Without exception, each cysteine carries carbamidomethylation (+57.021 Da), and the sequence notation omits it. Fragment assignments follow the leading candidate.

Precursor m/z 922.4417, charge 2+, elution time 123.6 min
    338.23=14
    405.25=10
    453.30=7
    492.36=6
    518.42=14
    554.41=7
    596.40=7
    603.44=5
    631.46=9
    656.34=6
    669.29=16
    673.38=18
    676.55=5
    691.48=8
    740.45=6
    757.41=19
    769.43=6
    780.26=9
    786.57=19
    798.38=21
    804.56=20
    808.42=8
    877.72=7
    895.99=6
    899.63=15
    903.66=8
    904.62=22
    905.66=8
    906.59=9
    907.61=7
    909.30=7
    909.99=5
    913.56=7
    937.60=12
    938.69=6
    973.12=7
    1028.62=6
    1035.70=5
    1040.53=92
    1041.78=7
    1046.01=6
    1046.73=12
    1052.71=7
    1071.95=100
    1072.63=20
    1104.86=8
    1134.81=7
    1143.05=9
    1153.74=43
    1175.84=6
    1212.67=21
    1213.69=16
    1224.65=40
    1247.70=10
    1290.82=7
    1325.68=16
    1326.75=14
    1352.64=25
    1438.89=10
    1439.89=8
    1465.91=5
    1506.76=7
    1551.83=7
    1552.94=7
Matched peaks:
- y2, 338.23
- y3, 453.30
- y4, 554.41
- y5, 669.29
- y6, 798.38
- y8, 1040.53
- y9, 1153.74
- y10, 1224.65
- y11, 1352.64
- y12, 1465.91
- y13, 1552.94
- b5, 492.36
- b7, 691.48
- b8, 804.56
- b10, 1046.73
- b11, 1175.84
- b12, 1290.82
- b14, 1506.76
- y6-H2O, 780.26
- y7-H2O, 909.30
- b6-NH3, 603.44
- b7-H2O, 673.38
- b8-H2O, 786.57
- b9-H2O, 899.63
- b10-H2O, 1028.62
- precursor-H2O²⁺, 913.56
Candidate peptides: {"SFGSLQAILEEDTDYR": "99%"}
Modified residues: none
Monoisotopic mass: 1842.8636 Da
Precursor error: +2.9 ppm
Share of listed intensity explained: 48%
Cleavages seen: 11 of 15
Protein match: Dimodular nonribosomal peptide synthase (dhbF, P45745)
Location: 172-187
Precursor neutral mass: 1842.869 Da

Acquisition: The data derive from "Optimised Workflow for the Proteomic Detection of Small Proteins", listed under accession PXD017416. Species of origin: Bacillus subtilis subsp. subtilis str. 168. Conditions of this sample: strain: 168 trp+; material: cells; extract: trypsin digest; method: LTQ Orbitrap Elite, CID. The protease used was trypsin. The fragments were produced by CID. Expect fragment mass errors of up to 0.5 m/z.